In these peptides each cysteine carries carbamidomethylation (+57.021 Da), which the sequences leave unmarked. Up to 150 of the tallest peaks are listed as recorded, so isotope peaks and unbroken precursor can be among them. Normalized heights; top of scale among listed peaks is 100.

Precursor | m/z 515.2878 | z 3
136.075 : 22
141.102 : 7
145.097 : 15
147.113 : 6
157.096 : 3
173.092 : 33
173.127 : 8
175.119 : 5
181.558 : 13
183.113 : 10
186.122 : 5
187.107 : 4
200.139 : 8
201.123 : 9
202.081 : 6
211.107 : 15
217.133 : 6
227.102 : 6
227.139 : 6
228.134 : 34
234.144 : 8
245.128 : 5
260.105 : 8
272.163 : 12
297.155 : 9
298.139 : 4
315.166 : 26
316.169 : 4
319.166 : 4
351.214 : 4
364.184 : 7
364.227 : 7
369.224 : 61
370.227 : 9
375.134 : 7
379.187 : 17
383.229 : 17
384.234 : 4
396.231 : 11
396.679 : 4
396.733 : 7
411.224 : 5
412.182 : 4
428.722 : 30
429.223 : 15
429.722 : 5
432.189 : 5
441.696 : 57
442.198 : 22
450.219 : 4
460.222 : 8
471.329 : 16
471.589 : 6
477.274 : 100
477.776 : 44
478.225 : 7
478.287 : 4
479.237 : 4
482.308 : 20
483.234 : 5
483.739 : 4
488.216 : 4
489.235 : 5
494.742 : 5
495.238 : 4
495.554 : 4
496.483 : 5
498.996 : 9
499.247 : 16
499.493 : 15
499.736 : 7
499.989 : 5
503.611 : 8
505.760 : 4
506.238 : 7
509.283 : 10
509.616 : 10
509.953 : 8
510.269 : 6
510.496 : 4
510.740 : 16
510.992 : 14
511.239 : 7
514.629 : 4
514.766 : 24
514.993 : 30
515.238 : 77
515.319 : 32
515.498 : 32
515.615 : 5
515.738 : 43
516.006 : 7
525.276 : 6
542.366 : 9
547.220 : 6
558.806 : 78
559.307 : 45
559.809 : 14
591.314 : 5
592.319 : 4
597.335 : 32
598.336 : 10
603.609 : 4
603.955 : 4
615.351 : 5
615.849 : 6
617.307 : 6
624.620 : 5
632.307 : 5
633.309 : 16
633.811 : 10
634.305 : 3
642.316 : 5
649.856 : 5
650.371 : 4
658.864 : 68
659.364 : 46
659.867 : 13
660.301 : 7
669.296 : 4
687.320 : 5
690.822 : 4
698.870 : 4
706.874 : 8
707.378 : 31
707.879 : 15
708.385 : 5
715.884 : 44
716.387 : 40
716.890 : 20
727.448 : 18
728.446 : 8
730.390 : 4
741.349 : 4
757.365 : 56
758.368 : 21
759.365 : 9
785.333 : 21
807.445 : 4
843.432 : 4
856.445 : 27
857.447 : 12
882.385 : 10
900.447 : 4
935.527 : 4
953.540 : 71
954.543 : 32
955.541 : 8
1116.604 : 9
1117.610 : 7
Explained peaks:
147.113: y1 +K
471.329: y4 +PVK
542.366: y5 +A
727.448: y7 +GQ
364.227: y7^2
953.540: y9 +PE
477.274: y9^2
1116.604: y10 +Y
558.806: y10^2
615.351: y11^2 +L
658.864: y12^2 +S
715.884: y13^2 +N
228.134: b2 +IN
315.166: b3 +S
591.314: b5 +LY
935.527: y9-H2O
649.856: y12-H2O^2
706.874: y13-H2O^2
707.378: y13-NH3^2
211.107: b2-NH3
297.155: b3-H2O
298.139: b3-NH3
411.224: b4-NH3
200.139: a2
509.283: precursor-H2O^3
509.616: precursor-NH3^3
173.127: SL-CO internal
183.113: SL-H2O internal
201.123: SL internal
202.081: NS internal
227.102: PE internal
364.184: SLY internal
412.182: PEGQ internal
136.075: imm. Y
316.169: b3 13C
477.776: y9^2 13C
509.953: precursor-NH3^3 13C
559.307: y10^2 13C
559.809: y10^2 13C2
615.849: y11^2 13C
659.364: y12^2 13C
659.867: y12^2 13C2
707.879: y13-NH3^2 13C
708.385: y13-NH3^2 13C2
716.387: y13^2 13C
716.890: y13^2 13C2
728.446: y7 13C
954.543: y9 13C
955.541: y9 13C2
1117.610: y10 13C
Proposed peptides:
1) INSLYPEGQAPVKK (0.99)
Molecular formula: C70H114N18O21 | Error: +0.6 ppm | Share of listed intensity explained: 46% | Bonds covered: 9 of 13 | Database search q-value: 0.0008 | From protein: Transgelin-2 (Tagln2, Q9WVA4) | Position in protein: 66-79 | Organism: Mus musculus | Residues whose order the peaks leave open: P6-E7, G8-Q9, P11-K13

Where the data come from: Sampled organism(s): Mus musculus. Sample conditions: strain: immortalized bone-marrow-derived macrophages (iBMDM); material: cells; genotype: AOAH knockout; treatment: Pam3CSK4 priming then transfected Kdo2-lipid A (double stimulation); time: 6 h priming then 24 h transfection. The protease here was trypsin. Precursors were fragmented using HCD; instrument: LTQ Orbitrap Elite.